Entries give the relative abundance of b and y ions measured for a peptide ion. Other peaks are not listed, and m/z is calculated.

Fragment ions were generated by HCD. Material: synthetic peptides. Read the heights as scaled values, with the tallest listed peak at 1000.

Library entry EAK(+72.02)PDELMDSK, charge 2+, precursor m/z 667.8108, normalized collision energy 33
147.113 (52) "y1"
201.087 (19) "b2"
234.145 (153) "y2"
349.172 (103) "y3"
401.203 (321) "b3"
467.713 (95) "y8²⁺"
480.212 (147) "y4"
567.771 (73) "y9²⁺"
593.296 (68) "y5"
722.339 (100) "y6"
837.366 (102) "y7"
934.419 (1000) "y8"
1134.535 (31) "y9"

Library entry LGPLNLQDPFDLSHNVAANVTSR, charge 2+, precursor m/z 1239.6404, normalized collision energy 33
175.119 (161) "y1"
262.151 (61) "y2"
268.166 (161) "b3"
495.293 (78) "b5"
576.310 (123) "y5"
608.377 (59) "b6"
647.347 (150) "y6"
718.384 (276) "y7"
814.413 (176) "y15²⁺"
817.453 (61) "y8"
851.462 (132) "b8"
931.496 (211) "y9"
992.498 (90) "y18²⁺"
1068.554 (150) "y10"
1154.588 (105) "y21²⁺"
1155.587 (295) "y11"
1183.098 (76) "y22²⁺"
1268.671 (396) "y12"
1383.698 (86) "y13"
1627.819 (1000) "y15"
1661.828 (70) "b15"
1742.846 (276) "y16"
1870.904 (123) "y17"

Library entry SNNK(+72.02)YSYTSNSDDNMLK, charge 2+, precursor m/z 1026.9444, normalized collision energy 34
147.113 (243) "y1"
202.082 (659) "b2"
260.197 (320) "y2"
316.125 (587) "b3"
505.280 (531) "y4"
516.241 (1000) "b4"
620.307 (300) "y5"
936.409 (306) "y8"
1023.441 (664) "y9"
1124.489 (562) "y10"
1287.552 (375) "y11"
1374.584 (867) "y12"
1537.647 (610) "y13"

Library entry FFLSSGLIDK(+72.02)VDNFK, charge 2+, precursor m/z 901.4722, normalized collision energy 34
147.113 (120) "y1"
294.181 (112) "y2"
295.144 (1000) "b2"
408.224 (304) "y3"
408.228 (304) "b3"
495.260 (27) "b4"
523.251 (431) "y4"
622.320 (288) "y5"
639.314 (41) "b6"
654.346 (20) "y11²⁺"
752.398 (23) "b7"
822.436 (316) "y6"
937.463 (393) "y7"
1050.547 (340) "y8"
1163.631 (112) "y9"
1220.652 (232) "y10"
1307.684 (196) "y11"
1394.716 (359) "y12"
1394.720 (359) "b12"
1507.800 (97) "y13"

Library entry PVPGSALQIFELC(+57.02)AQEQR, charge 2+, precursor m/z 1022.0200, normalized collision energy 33
175.119 (316) "y1"
197.128 (193) "b2"
303.178 (225) "y2"
432.220 (70) "y3"
509.272 (77) "b6"
560.279 (104) "y4"
622.356 (69) "b7"
631.316 (151) "y5"
791.346 (232) "y6"
875.433 (156) "y15²⁺"
904.431 (359) "y7"
923.959 (273) "y16²⁺"
1033.473 (426) "y8"
1180.542 (1000) "y9"
1293.626 (616) "y10"
1421.684 (602) "y11"
1534.768 (359) "y12"
1605.805 (77) "y13"
1846.912 (196) "y16"

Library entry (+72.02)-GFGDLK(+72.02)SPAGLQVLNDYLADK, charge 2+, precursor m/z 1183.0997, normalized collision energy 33
130.050 (1) "b1"
147.113 (58) "y1"
262.140 (128) "y2"
277.118 (496) "b2"
333.177 (193) "y3"
334.140 (257) "b3"
446.261 (118) "y4"
449.167 (1000) "b4"
562.251 (256) "b5"
609.324 (115) "y5"
658.330 (2) "b12²⁺"
724.351 (73) "y6"
758.904 (28) "y14²⁺"
762.367 (53) "b6"
802.420 (7) "y15²⁺"
838.394 (152) "y7"
849.399 (28) "b7"
946.452 (2) "b8"
951.478 (158) "y8"
960.473 (2) "b17²⁺"
1016.534 (5) "y18²⁺"
1017.489 (2) "b9"
1050.547 (85) "y9"
1074.510 (2) "b10"
1178.605 (56) "y10"
1187.594 (2) "b11"
1291.689 (18) "y11"
1348.711 (65) "y12"
1414.721 (2) "b13"
1419.748 (23) "y13"
1516.801 (165) "y14"
1603.833 (92) "y15"
1803.949 (11) "y16"
1917.033 (1) "y17"

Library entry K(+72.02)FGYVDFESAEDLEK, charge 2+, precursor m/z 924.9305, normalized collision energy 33
147.113 (103) "y1"
276.155 (106) "y2"
348.192 (469) "b2"
389.239 (176) "y3"
405.213 (1000) "b3"
504.266 (272) "y4"
568.277 (147) "b4"
633.309 (194) "y5"
667.345 (27) "b5"
704.346 (180) "y6"
782.372 (24) "b6"
791.378 (339) "y7"
920.421 (239) "y8"
1067.489 (296) "y9"
1182.516 (529) "y10"
1281.584 (320) "y11"
1444.648 (94) "y12"
1501.669 (502) "y13"
1648.738 (118) "y14"

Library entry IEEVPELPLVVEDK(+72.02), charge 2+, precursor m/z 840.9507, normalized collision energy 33
243.134 (1000) "b2"
372.177 (963) "b3"
463.203 (29) "y3"
471.245 (74) "b4"
562.272 (78) "y4"
605.832 (164) "y10²⁺"
655.366 (9) "y11²⁺"
661.340 (44) "y5"
774.424 (8) "y6"
871.477 (231) "y7"
984.561 (74) "y8"
1113.604 (69) "y9"
1210.656 (917) "y10"
1309.725 (42) "y11"
1438.768 (31) "y12"

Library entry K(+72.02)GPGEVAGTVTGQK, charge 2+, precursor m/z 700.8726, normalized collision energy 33
147.113 (146) "y1"
258.145 (369) "b2"
275.171 (52) "y2"
332.193 (234) "y3"
355.198 (219) "b3"
412.219 (158) "b4"
433.241 (374) "y4"
532.309 (137) "y5"
541.262 (125) "b5"
563.791 (47) "b12²⁺"
572.304 (655) "y12²⁺"
600.815 (73) "y13²⁺"
633.357 (83) "y6"
640.330 (93) "b6"
690.378 (671) "y7"
711.367 (59) "b7"
761.415 (1000) "y8"
768.389 (26) "b8"
860.484 (750) "y9"
869.436 (21) "b9"
968.505 (21) "b10"
989.526 (248) "y10"
1046.548 (421) "y11"
1126.574 (32) "b12"
1143.600 (573) "y12"
1200.622 (435) "y13"

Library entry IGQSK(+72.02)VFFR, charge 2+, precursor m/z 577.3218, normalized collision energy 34
171.113 (105) "b2"
175.119 (186) "y1"
299.171 (80) "b3"
322.187 (183) "y2"
343.198 (54) "b6²⁺"
384.724 (17) "y5²⁺"
386.203 (18) "b4"
428.240 (19) "y6²⁺"
469.256 (456) "y3"
492.269 (16) "y7²⁺"
568.324 (458) "y4"
586.320 (7) "b5"
768.440 (312) "y5"
855.472 (950) "y6"
983.531 (205) "y7"
1040.552 (1000) "y8"

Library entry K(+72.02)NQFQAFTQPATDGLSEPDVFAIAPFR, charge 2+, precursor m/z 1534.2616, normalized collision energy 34
175.119 (281) "y1"
315.166 (696) "b2"
419.240 (675) "y3"
443.225 (970) "b3"
490.277 (850) "y4"
590.293 (368) "b4"
603.361 (270) "y5"
674.398 (257) "y6"
718.352 (202) "b5"
789.389 (354) "b6"
821.467 (375) "y7"
920.535 (697) "y8"
1132.615 (1000) "y10"
1261.658 (156) "y11"
1348.690 (376) "y12"
1518.795 (642) "y14"
1633.822 (248) "y15"
1902.960 (833) "y18"

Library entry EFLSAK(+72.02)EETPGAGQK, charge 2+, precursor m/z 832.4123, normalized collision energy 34
147.113 (231) "y1"
275.171 (55) "y2"
277.118 (359) "b2"
332.193 (155) "y3"
390.202 (82) "b3"
403.230 (43) "y4"
557.304 (1000) "y6"
658.352 (159) "y7"
787.394 (120) "y8"
916.437 (306) "y9"
1116.553 (209) "y10"
1187.590 (109) "y11"
1274.622 (248) "y12"

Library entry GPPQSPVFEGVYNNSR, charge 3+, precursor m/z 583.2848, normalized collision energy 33
155.081 (175) "b2"
175.119 (1000) "y1"
252.134 (45) "b3"
376.194 (66) "y3"
380.193 (96) "b4"
467.225 (135) "b5"
490.237 (268) "y4"
564.278 (79) "b6"
653.300 (914) "y5"
752.369 (159) "y6"
809.390 (600) "y7"
938.433 (118) "y8"
939.457 (114) "b9"
996.479 (138) "b10"
1085.501 (94) "y9"